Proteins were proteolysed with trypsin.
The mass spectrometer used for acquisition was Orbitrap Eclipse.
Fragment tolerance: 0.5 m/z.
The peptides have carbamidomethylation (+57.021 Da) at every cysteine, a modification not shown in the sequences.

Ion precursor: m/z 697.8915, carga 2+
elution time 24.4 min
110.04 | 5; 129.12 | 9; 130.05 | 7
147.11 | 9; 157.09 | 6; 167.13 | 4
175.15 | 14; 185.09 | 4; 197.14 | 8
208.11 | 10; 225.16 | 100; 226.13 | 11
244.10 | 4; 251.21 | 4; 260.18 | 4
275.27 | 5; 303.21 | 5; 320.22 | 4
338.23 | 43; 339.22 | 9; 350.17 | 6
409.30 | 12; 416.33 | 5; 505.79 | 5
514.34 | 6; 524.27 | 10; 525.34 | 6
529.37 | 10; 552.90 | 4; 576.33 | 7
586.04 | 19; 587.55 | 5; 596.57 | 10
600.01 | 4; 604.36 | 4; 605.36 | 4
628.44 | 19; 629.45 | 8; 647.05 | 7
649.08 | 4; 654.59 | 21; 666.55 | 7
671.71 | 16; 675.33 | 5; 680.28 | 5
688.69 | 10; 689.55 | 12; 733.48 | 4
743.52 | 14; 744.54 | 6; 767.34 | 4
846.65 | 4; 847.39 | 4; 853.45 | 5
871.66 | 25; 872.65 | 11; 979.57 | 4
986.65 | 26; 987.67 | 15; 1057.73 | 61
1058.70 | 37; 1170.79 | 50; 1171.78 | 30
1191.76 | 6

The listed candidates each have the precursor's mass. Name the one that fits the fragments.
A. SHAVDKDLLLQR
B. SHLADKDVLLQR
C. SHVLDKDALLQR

Option B. Compare the matched b and y ions: 9 for A, 18 for B and 11 for C.

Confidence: 0.99
Interpreted peaks: imm. H at 110.04; y1-H2O at 157.09; y1 at 175.15; a2 at 197.14; b2-NH3 at 208.11; b2 at 225.16; y2 at 303.21; b3-H2O at 320.22; b3 at 338.23; b4 at 409.30; y3 at 416.33; b5 at 524.27; y4 at 529.37; y10^2 at 586.04; y5 at 628.44; y5 isotope at 629.45; y11^2 at 654.59; y6 at 743.52; y6 isotope at 744.54; b7 at 767.34; y7 at 871.66; y7 isotope at 872.65; b9 at 979.57; y8 at 986.65; y8 isotope at 987.67; y9 at 1057.73; y9 isotope at 1058.70; y10 at 1170.79; y10 isotope at 1171.78